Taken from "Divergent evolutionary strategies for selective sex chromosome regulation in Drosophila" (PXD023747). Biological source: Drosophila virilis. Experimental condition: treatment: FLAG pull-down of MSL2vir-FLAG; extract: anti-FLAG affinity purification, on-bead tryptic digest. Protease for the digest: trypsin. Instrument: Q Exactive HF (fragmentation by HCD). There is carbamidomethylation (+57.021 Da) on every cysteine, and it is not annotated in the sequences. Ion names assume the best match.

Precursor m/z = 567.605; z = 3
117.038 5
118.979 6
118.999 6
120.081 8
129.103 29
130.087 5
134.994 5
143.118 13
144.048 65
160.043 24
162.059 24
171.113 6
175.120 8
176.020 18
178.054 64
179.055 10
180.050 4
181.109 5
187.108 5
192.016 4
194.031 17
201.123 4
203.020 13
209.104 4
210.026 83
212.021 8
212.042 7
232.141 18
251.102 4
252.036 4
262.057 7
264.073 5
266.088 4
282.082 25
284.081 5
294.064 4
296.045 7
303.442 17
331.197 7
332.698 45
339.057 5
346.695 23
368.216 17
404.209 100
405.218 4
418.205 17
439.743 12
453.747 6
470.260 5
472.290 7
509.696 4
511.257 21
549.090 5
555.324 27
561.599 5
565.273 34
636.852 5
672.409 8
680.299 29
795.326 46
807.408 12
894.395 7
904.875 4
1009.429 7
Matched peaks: Imm-F (120.081) | a(2) (143.118) | b(2) (171.113) | y(1) (175.120) | y(2) (232.141) | b(6)++ (346.695) | b(7)++ (404.209) | y(4) (418.205) | b(8)++ (453.747) | b(9)++ (511.257) | b(5) (555.324) | p-H2O+++ (561.599) | y(5) (565.273) | y(6) (680.299) | y(7) (795.326) | b(7) (807.408) | y(8) (894.395) | y(9) (1009.429)
Rank 1: GLRVEHDVDDFGEGR (very high, 99%)
Modified residues: none; Calculated mass: 1699.7914 Da; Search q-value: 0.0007; Protein: U4/U6.U5 tri-snRNP-associated protein 1 (Dvir\GJ17470, B4LQI3); Residues: 430-444; Organism: Drosophila virilis; Precursor neutral mass: 1699.793 Da